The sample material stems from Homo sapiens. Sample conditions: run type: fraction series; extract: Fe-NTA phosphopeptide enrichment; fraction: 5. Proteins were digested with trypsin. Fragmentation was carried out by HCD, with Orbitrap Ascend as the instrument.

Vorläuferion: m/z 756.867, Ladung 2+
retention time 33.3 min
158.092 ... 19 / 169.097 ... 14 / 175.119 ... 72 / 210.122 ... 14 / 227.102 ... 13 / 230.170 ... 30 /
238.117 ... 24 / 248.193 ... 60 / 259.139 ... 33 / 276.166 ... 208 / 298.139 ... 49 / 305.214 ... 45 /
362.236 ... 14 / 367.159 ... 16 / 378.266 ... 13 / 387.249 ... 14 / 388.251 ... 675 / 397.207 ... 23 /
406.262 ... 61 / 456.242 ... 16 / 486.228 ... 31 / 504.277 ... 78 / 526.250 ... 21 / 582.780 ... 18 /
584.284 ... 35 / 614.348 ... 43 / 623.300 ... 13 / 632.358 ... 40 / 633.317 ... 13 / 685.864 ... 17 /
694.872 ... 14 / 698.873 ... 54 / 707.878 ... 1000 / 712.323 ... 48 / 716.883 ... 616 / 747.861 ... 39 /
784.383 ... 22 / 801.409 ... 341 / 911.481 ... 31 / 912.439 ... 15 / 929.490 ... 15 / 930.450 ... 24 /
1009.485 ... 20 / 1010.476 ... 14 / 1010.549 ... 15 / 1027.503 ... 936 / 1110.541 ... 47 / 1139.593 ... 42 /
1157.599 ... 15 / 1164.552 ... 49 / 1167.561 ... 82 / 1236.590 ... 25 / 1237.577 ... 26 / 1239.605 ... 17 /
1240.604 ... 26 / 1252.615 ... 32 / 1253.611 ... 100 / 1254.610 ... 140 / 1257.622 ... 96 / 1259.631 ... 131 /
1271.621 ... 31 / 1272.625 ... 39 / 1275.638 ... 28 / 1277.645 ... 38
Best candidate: [TMTpro]-T[Phospho]PEPAEVETR - 0.99
Elemental formula: C55[13C]7H103N14[15N]2O25P | Intensity explained: 55% | From protein: Nuclear receptor-binding protein (NRBP1, Q9UHY1) | Neutral mass: 1511.719 Da | Order not fixed by the main ion series: P4-A5, V7-E8
Fragment annotation:
158.092 ... 19 = y1-NH3 / 169.097 ... 14 = internal-PA / 175.119 ... 72 = y1 / 210.122 ... 14 = ? / 227.102 ... 13 = internal-PE / 230.170 ... 30 = ? /
238.117 ... 24 = ? / 248.193 ... 60 = ? / 259.139 ... 33 = y2-NH3 / 276.166 ... 208 = y2 / 298.139 ... 49 = internal-EPA / 305.214 ... 45 = cleaved tag /
362.236 ... 14 = ? / 367.159 ... 16 = ? / 378.266 ... 13 = ? / 387.249 ... 14 = ? / 388.251 ... 675 = ? / 397.207 ... 23 = internal-PAEV /
406.262 ... 61 = ? / 456.242 ... 16 = ? / 486.228 ... 31 = b1 / 504.277 ... 78 = y4 / 526.250 ... 21 = internal-PAEVE / 582.780 ... 18 = ? /
584.284 ... 35 = ? / 614.348 ... 43 = b3-H3PO4 / 623.300 ... 13 = internal-PEPAEV / 632.358 ... 40 = ? / 633.317 ... 13 = y5 / 685.864 ... 17 = ? /
694.872 ... 14 = ? / 698.873 ... 54 = ? / 707.878 ... 1000 = parent-H3PO4^2 / 712.323 ... 48 = b3 / 716.883 ... 616 = ? / 747.861 ... 39 = parent-H2O^2 /
784.383 ... 22 = y7-NH3 / 801.409 ... 341 = y7 / 911.481 ... 31 = b6-H3PO4 / 912.439 ... 15 = y8-H2O / 929.490 ... 15 = ? / 930.450 ... 24 = y8 /
1009.485 ... 20 = y9-H2O / 1010.476 ... 14 = y9-NH3 / 1010.549 ... 15 = b7-H3PO4 / 1027.503 ... 936 = y9 / 1110.541 ... 47 = ? / 1139.593 ... 42 = b8-H3PO4 /
1157.599 ... 15 = ? / 1164.552 ... 49 = ? / 1167.561 ... 82 = ? / 1236.590 ... 25 = ? / 1237.577 ... 26 = ? / 1239.605 ... 17 = ? /
1240.604 ... 26 = ? / 1252.615 ... 32 = ? / 1253.611 ... 100 = ? / 1254.610 ... 140 = ? / 1257.622 ... 96 = ? / 1259.631 ... 131 = ? /
1271.621 ... 31 = ? / 1272.625 ... 39 = ? / 1275.638 ... 28 = ? / 1277.645 ... 38 = ?